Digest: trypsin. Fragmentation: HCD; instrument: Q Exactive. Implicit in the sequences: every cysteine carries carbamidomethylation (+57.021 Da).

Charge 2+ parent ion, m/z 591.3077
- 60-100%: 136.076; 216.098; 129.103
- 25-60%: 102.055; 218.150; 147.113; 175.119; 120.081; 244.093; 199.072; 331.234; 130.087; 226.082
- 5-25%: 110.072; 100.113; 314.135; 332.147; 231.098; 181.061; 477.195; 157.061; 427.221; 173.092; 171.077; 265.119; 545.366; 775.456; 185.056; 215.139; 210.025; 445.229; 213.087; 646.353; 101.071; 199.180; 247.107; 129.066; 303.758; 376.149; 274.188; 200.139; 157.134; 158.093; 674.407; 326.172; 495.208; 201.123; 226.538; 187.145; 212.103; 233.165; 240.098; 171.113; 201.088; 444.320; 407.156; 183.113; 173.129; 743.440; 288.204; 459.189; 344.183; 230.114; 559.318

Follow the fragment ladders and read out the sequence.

The precursor's neutral mass is 1180.601 Da, given m/z 591.3077 and charge 2+.

The y-ion series, read from the C-terminus, with a start of 19.018 (water plus a proton):
y1 147.113: +128.095 = K
y2 218.150: +71.037 = A
y3 331.234: +113.084 = L/I
y4 444.320: +113.086 = L/I
y5 545.366: +101.046 = T
y6 674.407: +129.041 = E
y7 775.456: +101.049 = T
Delta (MH+ - last y): 406.15 = an unassigned stretch

In the b series, reading runs from the N-terminus and begins at a proton (1.007):
b2 244.093: +243.086 = a gap (could be D + Q, or E + N, or G + W, in either order)
b3 407.156: +163.063 = Y

That gives {243.086}YTETLLAK; these steps do not settle the rest. I and L are not distinguished.

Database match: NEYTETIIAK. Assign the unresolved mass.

The gap of 243.086 is NE, calculated 243.086.
Total: 1180.598 Da calculated, 1180.601 Da from the precursor.

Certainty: almost certain
Peaks accounted for:
* 147.113 = y1
* 218.150 = y2
* 331.234 = y3
* 444.320 = y4
* 545.366 = y5
* 674.407 = y6
* 775.456 = y7
* 244.093 = b2
* 407.156 = b3
* 129.103 = y1-H2O
* 130.087 = y1-NH3
* 200.139 = y2-H2O
* 201.123 = y2-NH3
* 226.082 = b2-H2O
* 216.098 = a2
* 314.135 = int TET-H2O
* 326.172 = int ETI-H2O
* 332.147 = int TET
* 344.183 = int ETI
* 445.229 = int TETI
* 495.208 = int YTET
* 102.055 = imm. E
* 136.076 = imm. Y